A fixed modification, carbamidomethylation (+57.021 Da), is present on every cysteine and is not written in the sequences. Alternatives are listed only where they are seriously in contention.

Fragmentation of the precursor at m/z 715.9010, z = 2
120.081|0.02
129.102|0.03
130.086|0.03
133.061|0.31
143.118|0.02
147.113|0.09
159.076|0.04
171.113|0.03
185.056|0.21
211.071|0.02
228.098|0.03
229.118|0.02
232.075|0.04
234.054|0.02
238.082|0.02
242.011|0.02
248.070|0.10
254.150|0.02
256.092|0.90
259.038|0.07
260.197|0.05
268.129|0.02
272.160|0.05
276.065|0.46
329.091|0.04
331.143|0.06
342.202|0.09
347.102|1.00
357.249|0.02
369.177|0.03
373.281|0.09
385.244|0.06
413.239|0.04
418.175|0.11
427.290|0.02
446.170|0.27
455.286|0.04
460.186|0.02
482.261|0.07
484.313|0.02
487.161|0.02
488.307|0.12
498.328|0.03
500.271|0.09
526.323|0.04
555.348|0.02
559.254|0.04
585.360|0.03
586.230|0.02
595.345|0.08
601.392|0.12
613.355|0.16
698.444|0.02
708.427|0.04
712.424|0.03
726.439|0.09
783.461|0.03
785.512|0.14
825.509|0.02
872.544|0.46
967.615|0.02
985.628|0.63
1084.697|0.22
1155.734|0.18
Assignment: DCAVLSAILDLIK, 0.99
Modifications: only the fixed ones
Elemental formula: C63H111N15O20S
Cleavages seen: 10 of 12
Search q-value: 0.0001
From protein: ATP-dependent DNA/RNA helicase DHX36 (Dhx36, Q8VHK9)
Neutral mass: 1429.787 Da
Residues the ladder does not order: D1-C2, A7-I8
Marked peaks: {"129.102": "y1-H2O", "130.086": "y1-NH3", "143.118": "AV-CO internal", "147.113": "y1", "159.076": "SA internal", "171.113": "AV internal", "229.118": "LD internal", "232.075": "CA internal", "248.070": "a2", "254.150": "LSA-H2O internal", "260.197": "y2", "272.160": "LSA internal", "276.065": "b2", "329.091": "b3-H2O", "331.143": "CAV internal", "342.202": "ILD internal", "347.102": "b3", "373.281": "y3", "385.244": "LSAI internal", "413.239": "AILD internal", "418.175": "a4", "446.170": "b4", "455.286": "ILDL internal", "484.313": "y9-H2O 2+", "488.307": "y4", "559.254": "b5", "601.392": "y5", "785.512": "y7", "872.544": "y8", "967.615": "y9-H2O", "985.628": "y9", "1084.697": "y10", "1155.734": "y11"}

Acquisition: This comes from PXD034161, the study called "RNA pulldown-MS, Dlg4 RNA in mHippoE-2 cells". The specimen is from Mus musculus. Experimental condition: strain: mHippoE-2; material: hippocampal cell line lysate; extract: RNA pulldown, streptavidin-agarose, biotin elution. The peptides result from digestion with trypsin. The spectra were recorded on Q Exactive HF.